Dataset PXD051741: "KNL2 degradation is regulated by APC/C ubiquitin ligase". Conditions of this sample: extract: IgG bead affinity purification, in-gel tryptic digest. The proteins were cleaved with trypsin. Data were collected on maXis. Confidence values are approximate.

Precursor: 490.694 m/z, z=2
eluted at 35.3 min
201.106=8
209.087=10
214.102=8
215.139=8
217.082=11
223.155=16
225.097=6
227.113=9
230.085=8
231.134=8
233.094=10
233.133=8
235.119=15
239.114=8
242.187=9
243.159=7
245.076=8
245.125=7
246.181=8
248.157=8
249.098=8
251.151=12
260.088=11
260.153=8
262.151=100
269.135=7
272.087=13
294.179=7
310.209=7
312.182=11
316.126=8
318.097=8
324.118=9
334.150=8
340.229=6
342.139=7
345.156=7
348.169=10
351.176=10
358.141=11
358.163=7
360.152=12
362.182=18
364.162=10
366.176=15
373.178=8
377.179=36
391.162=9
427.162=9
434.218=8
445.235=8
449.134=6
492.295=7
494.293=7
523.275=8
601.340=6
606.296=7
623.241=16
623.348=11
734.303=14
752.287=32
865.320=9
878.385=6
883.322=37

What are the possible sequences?
PMEMDDSR (prob. 98%)

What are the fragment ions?
201.106 (a2), 245.125 (y2-NH3), 262.151 (y2), 358.141 (b3), 360.152 (y3-NH3), 377.179 (y3), 449.134 (internal MDDS), 623.241 (y5), 752.287 (y6), 865.320 (y7-H2O), 883.322 (y7)

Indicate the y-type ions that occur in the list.
y2, y3, y5, y6 and y7.

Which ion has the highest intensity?
The peak at m/z 262.151 is assigned to y2, which represents the last 2 residues (SR), charge 1+.

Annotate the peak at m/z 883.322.
m/z 883.322 is y7: the last 7 residues (MEMDDSR), charge 1+.